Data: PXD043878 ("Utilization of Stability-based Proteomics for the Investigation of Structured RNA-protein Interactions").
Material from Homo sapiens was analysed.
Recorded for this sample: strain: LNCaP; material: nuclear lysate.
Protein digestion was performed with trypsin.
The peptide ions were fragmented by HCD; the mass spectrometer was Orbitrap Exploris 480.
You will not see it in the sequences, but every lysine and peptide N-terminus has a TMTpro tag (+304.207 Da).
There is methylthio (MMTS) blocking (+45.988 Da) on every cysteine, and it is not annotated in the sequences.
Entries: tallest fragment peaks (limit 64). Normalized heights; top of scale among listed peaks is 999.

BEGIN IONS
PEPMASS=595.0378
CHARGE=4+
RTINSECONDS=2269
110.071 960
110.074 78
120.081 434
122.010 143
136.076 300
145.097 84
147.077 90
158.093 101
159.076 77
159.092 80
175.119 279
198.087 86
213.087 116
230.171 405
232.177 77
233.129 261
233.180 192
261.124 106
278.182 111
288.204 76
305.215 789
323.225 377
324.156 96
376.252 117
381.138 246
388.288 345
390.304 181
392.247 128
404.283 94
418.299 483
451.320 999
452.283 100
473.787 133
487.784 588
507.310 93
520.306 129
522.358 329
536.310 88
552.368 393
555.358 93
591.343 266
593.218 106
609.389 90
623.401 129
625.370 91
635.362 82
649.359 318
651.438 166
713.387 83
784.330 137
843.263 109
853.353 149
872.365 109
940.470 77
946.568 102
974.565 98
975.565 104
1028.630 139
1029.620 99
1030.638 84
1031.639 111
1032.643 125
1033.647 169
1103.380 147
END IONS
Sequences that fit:
1) IHTGEKPYTCPDCGR | 0.99
Molecular formula: C88[13C]14H163N23[15N]4O29S4; Monoisotopic mass: 2376.1344 Da; Precursor mass error: -5.2 ppm; Intensity explained: 30%; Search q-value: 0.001; Protein's organism: Homo sapiens; Order taken from the database: T3-K6, P7-Y8, T9-C10, P11-D12, C13-G14
Fragment matches:
| m/z | ion |
|---|---|
| 175.119 | y1 |
| 381.138 | y3 |
| 593.218 | y5 |
| 843.263 | y7 |
| 1103.380 | y9 |
| 418.299 | b1 |
| 555.358 | b2 |
| 278.182 | b2++ |
| 158.093 | y1-NH3 |
| 390.304 | a1 |
| 110.071 | immonium H |
| 136.076 | immonium Y |
| 305.215 | cleaved tag |